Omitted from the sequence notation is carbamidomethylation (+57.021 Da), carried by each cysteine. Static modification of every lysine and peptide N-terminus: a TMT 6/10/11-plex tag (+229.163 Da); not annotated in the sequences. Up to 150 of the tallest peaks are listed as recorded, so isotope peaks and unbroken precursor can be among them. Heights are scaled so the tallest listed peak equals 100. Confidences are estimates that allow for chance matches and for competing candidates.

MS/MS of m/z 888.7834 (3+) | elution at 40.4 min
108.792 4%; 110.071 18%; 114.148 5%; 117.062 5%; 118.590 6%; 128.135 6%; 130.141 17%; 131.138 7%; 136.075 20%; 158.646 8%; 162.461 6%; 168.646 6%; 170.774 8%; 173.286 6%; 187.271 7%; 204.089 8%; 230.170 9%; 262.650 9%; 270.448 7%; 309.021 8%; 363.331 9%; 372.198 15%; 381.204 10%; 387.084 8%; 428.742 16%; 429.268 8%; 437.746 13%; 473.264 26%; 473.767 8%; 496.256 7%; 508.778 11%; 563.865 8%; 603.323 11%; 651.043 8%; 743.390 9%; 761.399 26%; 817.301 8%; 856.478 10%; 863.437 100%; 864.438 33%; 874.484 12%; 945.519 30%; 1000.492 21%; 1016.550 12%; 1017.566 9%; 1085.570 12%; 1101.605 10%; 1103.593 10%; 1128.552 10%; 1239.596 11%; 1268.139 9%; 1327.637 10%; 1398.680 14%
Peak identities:
y8 863.437
y8 13C 864.438
b8 945.519
b6 761.399
y9 1000.492
Y immonium 136.075
H immonium 110.071
reporter ion 130.141
y13 1398.680
b10-H2O 1085.570
b9 1016.550
b7 874.484
b4 603.323
y11-NH3 1239.596
b7-H2O 856.478
b10 1103.593
y10 1128.552
y12 1327.637
b6-H2O 743.390
cleaved tag 230.170
b2 429.268
y4 496.256
reporter ion 131.138
reporter ion 128.135
Assignment: AQSSASLAASYAAQQHPQAAASYR
P(correct): 99%
Other contenders: nothing close
Modified residues: only the fixed ones
Theoretical neutral mass: 2663.3255 Da
Error: +1.1 ppm
Intensity explained: 62%
Bonds covered: 13 of 23
From protein: RRM domain-containing protein (RBM14, A0ABI8ARP5)
Species: Felis catus
Measured neutral mass: 2663.328 Da
Residues whose order the peaks leave open: A1-Q2, A5-S6, A13-Q14, P17-A20, A21-R24

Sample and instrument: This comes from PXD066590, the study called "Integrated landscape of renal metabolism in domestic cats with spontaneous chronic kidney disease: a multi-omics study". The sample material stems from Felis catus. Tissue bead-beaten in RIPA, spiked with beta-lactoglobulin, reduced, alkylated, acetone precipitated, trypsin/Lys-C digested, TMT 6-plex labelled, pooled, RP and SCX cleaned; nanoLC-MS/MS on Orbitrap Fusion Lumos, three injections per TMT set. The enzyme used for digestion was trypsin. Instrument: Orbitrap Fusion Lumos.